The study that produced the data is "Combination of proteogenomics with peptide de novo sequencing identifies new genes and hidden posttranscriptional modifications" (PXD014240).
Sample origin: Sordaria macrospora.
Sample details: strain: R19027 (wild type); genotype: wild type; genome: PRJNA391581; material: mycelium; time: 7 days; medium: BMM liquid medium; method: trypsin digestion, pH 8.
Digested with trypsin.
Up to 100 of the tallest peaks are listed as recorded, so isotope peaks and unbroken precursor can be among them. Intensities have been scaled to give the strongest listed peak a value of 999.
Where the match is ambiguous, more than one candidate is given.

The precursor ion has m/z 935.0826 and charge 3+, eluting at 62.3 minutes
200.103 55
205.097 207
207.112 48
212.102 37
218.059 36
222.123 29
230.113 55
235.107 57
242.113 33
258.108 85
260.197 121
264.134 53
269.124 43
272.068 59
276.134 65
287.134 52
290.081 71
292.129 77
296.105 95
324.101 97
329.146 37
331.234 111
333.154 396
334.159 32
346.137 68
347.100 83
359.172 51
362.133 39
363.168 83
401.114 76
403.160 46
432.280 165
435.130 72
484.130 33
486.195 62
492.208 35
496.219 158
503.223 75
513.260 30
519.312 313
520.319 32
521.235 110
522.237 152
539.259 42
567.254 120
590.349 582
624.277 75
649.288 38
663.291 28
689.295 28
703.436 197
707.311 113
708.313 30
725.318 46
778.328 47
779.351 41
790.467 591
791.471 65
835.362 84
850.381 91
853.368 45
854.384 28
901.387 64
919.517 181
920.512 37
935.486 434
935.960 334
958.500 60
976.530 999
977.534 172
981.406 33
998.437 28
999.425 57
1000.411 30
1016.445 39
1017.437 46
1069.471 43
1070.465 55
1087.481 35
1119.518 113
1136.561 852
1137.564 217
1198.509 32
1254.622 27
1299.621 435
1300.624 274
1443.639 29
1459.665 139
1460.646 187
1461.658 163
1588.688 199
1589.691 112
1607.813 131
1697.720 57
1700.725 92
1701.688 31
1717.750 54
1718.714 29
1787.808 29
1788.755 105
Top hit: GFQYAGTQYAQEC(+57.02)YC(+57.02)GESIASTALK (prob. 99%)
Modifications: carbamidomethylation on C13 and carbamidomethylation on C15 | Elemental formula: C121H179N31O42S2 | Error: -0.2 ppm | Intensity explained: 73% | Backbone bonds with an ion: 21 of 24 | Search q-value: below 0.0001 | Organism: Sordaria macrospora | Precursor neutral mass: 2802.226 Da | Residues the ladder does not order: G1-F2, Q8-Y9, L24-K25
Interpreted peaks:
200.103  AQ internal
205.097  b2
207.112  YA-28 internal
212.102  TQ-18 internal
218.059  C(+57.02)G internal
230.113  TQ internal
235.107  YA internal
258.108  QE internal
260.197  y2
264.134  QY-28 internal
269.124  GTQ-18 internal
272.068  EC(+57.02)-18 internal
276.134  FQ internal
287.134  GTQ internal
290.081  EC(+57.02) internal
292.129  QY internal
296.105  C(+57.02)Y-28 internal
324.101  C(+57.02)Y internal
329.146  AQE internal
331.234  y3
333.154  b3
334.159  b3 M+1
347.100  C(+57.02)GE internal
363.168  QYA internal
432.280  y4
484.130  C(+57.02)YC(+57.02) internal
492.208  YAQE internal
496.219  b4
519.312  y5
520.319  y5 M+1
539.259  a5
567.254  b5
590.349  y6
624.277  b6
703.436  y7
707.311  b7-18
708.313  b7-18 M+1
725.318  b7
790.467  y8
791.471  y8 M+1
835.362  b8-18
919.517  y9
920.512  y9 M+1
976.530  y10
977.534  y10 M+1
998.437  b9-18
999.425  b9-17
1016.445  b9
1069.471  b10-18
1070.465  b10-17
1087.481  b10
1136.561  y11
1137.564  y11 M+1
1198.509  b11-17
1299.621  y12
1300.624  y12 M+1
1459.665  y13
1588.688  y14
1589.691  y14 M+1
1787.808  y16